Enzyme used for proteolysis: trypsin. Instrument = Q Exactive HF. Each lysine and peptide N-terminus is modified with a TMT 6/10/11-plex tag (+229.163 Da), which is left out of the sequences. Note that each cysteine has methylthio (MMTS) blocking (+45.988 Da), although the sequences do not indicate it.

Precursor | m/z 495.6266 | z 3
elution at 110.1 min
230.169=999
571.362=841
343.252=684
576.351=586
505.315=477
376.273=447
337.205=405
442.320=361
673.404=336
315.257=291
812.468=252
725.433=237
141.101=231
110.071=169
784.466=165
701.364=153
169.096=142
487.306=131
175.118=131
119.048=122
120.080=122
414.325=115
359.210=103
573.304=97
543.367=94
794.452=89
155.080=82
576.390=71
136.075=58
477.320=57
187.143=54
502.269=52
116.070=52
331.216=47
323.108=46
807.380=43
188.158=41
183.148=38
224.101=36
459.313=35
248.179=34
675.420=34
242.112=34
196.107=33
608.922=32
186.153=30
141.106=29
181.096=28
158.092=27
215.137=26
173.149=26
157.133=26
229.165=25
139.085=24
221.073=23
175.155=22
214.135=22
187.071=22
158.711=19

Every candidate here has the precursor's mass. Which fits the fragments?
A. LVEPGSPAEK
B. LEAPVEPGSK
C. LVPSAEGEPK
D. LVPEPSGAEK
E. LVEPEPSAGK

A, peptide LVEPGSPAEK. The b and y ion matches total 10 for A, 2 for B, 3 for C, 5 for D and 4 for E.

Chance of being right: 99%
Fragment assignments:
230.17  intact tag
571.36  b3+
343.25  b1+
576.35  y3+
505.32  y2+
376.27  y1+
337.21  y4++
442.32  b2+
673.40  y4+
315.26  a1+
812.47  b6+
725.43  b5+
141.10  int. PA-CO
784.47  a6+
169.10  int. PA
487.31  y2-H2O+
414.33  a2+
543.37  a3+
794.45  b6-H2O+
155.08  int. PG
224.10  int. PGS-H2O
242.11  int. PGS